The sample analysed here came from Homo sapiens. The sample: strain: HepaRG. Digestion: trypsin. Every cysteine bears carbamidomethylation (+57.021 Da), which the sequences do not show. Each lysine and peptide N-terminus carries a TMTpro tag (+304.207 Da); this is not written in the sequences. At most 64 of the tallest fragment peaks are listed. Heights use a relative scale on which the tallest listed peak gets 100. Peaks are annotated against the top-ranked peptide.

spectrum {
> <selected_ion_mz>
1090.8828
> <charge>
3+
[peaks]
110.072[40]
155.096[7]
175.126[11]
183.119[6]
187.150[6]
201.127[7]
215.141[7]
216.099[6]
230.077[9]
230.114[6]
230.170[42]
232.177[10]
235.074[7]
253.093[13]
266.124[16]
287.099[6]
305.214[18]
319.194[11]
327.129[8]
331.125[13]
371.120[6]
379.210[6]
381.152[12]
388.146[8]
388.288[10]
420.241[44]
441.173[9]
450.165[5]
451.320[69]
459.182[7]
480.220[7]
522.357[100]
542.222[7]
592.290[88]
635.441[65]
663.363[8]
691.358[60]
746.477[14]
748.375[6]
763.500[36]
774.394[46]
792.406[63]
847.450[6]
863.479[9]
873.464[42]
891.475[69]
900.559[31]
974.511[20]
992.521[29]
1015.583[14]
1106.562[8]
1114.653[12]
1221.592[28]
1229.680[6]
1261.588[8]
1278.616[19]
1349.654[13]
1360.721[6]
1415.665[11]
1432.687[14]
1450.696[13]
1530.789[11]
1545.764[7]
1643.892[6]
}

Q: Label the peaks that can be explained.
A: 451.320: y1+, 522.357: y2+, 635.441: y3+, 763.500: y4+, 900.559: y5+, 1015.583: y6+, 1114.653: y7+, 1229.680: y8+, 1360.721: y9+, 420.241: b1+, 592.290: b3+, 691.358: b4+, 792.406: b5+, 891.475: b6+, 992.521: b7+, 1106.562: b8+, 1221.592: b9+, 1278.616: b10+, 1349.654: b11+, 1450.696: b12+, 746.477: y4-NH3+, 1530.789: y11-CH4SO+, 774.394: b5-H2O+, 873.464: b6-H2O+, 974.511: b7-H2O+, 1261.588: b10-NH3+, 1432.687: b12-H2O+, 1545.764: b13-H2O+, 663.363: a4+, 863.479: a6+, 215.141: int(TI), 216.099: int(TN), 230.077: int(ND), 230.114: int(GAT), 235.074: int(SM[Oxidation]), 253.093: int(DH), 266.124: int(HQ), 287.099: int(NDG), 331.125: int(TND), 379.210: int(HQI), 381.152: int(DHQ), 388.146: int(TNDG), 480.220: int(VDHQ), 110.072: imm(H), 305.214: intact tag

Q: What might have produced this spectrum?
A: DGDVTVTNDGATILSM[Oxidation]MDVDHQIAK (0.90); alternatively DGDVTVTNDGATILSMM[Oxidation]DVDHQIAK (0.10)
Too few site-determining ions to place the modification firmly.

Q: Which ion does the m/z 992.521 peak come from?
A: The identity of the m/z 992.521 peak is b7+: the first 7 residues (DGDVTVT), charge 1+.